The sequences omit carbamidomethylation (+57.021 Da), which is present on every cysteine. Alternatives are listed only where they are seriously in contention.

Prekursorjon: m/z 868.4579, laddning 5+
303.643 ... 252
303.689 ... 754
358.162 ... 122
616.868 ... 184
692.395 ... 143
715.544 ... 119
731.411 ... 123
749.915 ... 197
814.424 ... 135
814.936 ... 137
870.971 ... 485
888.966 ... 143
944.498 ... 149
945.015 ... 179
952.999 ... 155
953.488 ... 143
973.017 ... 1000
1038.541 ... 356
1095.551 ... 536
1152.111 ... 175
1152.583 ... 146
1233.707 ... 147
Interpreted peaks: y12 2+ = 692.395 | y13 2+ +D = 749.915 | y14 2+ +E = 814.424 | y15 2+ +L = 870.971 | y16 2+ +F = 944.498 | y17 2+ +G = 973.017 | y18 2+ +M = 1038.541 | y19 2+ +N = 1095.551 | y20 2+ +L = 1152.111 | b11 2+ = 616.868 | b17 2+ = 952.999
Top hit: ALKLNHVETLILDEADEMLNMGFLEDIEAIISRVPETR, 90%
Modified residues: none
Formula: C190H313N49O62S2
Matched intensity: 61%
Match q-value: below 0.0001
Protein match: DEAD-box ATP-dependent RNA helicase CshA (cshA, A0AAX1K0W5)
Protein positions: 138-175
Organism: Streptococcus mutans
Precursor neutral mass: 4337.253 Da
Residues the ladder does not order: A1-I11, L12-E17, I27-R38

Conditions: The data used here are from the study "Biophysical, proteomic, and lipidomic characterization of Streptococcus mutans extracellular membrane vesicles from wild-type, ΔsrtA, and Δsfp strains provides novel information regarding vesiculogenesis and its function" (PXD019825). The material is from Streptococcus mutans serotype C. Protein cleavage by trypsin. Analysis was carried out on Q Exactive HF.